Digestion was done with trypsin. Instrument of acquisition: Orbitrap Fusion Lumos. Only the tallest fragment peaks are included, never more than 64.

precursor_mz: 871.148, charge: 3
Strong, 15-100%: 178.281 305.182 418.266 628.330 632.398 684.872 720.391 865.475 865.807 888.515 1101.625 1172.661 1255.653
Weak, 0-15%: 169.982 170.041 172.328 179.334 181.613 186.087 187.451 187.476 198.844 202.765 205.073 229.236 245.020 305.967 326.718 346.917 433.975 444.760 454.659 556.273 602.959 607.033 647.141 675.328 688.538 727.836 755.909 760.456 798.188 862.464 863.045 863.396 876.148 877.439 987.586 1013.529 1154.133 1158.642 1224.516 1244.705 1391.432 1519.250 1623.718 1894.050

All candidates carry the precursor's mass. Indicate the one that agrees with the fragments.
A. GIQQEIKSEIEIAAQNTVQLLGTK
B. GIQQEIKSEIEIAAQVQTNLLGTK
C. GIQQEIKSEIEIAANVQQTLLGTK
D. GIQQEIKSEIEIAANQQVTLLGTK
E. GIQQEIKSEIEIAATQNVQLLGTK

Answer: C
Matches among the b and y ions: 12 for A, 12 for B, 18 for C, 14 for D and 12 for E.

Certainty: 0.99
Peak annotations:
  305.182 y_3
  418.266 y_4
  632.398 y_6
  760.456 y_7
  888.515 y_8
  444.760 y_8++
  987.586 y_9
  1101.625 y_10
  1172.661 y_11
  556.273 b_5
  1013.529 b_9
  1255.653 b_11
  628.330 b_11++
  684.872 b_12++
  720.391 b_13++
  755.909 b_14++
  862.464 b_16++
  1154.133 b_21++
  865.475 precursor-NH3+++
  186.087 internal AN
  865.807 precursor-NH3+++ 13C